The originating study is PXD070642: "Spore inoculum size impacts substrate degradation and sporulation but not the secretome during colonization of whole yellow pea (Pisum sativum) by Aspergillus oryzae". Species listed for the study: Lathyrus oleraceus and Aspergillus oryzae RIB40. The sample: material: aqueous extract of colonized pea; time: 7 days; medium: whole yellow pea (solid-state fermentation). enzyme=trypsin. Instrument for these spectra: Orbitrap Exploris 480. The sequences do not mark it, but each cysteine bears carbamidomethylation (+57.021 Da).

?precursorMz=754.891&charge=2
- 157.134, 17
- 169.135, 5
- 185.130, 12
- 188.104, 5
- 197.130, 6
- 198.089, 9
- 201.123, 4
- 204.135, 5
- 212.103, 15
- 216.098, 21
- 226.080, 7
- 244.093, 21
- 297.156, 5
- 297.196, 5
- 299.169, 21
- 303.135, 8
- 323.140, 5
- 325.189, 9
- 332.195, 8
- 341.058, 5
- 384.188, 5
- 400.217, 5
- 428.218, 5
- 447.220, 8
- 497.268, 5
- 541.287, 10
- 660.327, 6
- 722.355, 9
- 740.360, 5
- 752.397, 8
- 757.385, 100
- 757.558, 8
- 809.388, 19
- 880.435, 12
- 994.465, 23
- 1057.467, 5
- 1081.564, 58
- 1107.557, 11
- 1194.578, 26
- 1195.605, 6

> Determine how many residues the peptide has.
The peptide is 15 residues long.

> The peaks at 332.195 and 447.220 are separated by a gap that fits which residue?
Measured gap 115.025 versus residue mass 115.027: a match to aspartate (D).

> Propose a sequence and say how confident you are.
#1 AINEPNIPGGVDQGK: firm

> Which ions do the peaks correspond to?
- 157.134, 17 a2
- 169.135, 5 ?
- 185.130, 12 b2
- 188.104, 5 ?
- 197.130, 6 ?
- 198.089, 9 ?
- 201.123, 4 ?
- 204.135, 5 y2
- 212.103, 15 internal PN
- 216.098, 21 internal NE-CO
- 226.080, 7 ?
- 244.093, 21 internal NE
- 297.156, 5 ?
- 297.196, 5 ?
- 299.169, 21 b3
- 303.135, 8 ?
- 323.140, 5 ?
- 325.189, 9 internal PNI
- 332.195, 8 y3
- 341.058, 5 ?
- 384.188, 5 ?
- 400.217, 5 ?
- 428.218, 5 b4
- 447.220, 8 y4
- 497.268, 5 ?
- 541.287, 10 y11^2
- 660.327, 6 y7
- 722.355, 9 ?
- 740.360, 5 y8-NH3
- 752.397, 8 b7
- 757.385, 100 y8
- 757.558, 8 ?
- 809.388, 19 ?
- 880.435, 12 ?
- 994.465, 23 ?
- 1057.467, 5 ?
- 1081.564, 58 y11
- 1107.557, 11 ?
- 1194.578, 26 ?
- 1195.605, 6 ?

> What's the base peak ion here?
m/z 757.385 is identified as y8, representing the last 8 residues (PGGVDQGK), charge 1+.

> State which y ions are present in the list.
y2, y3, y4, y7, y8 and y11.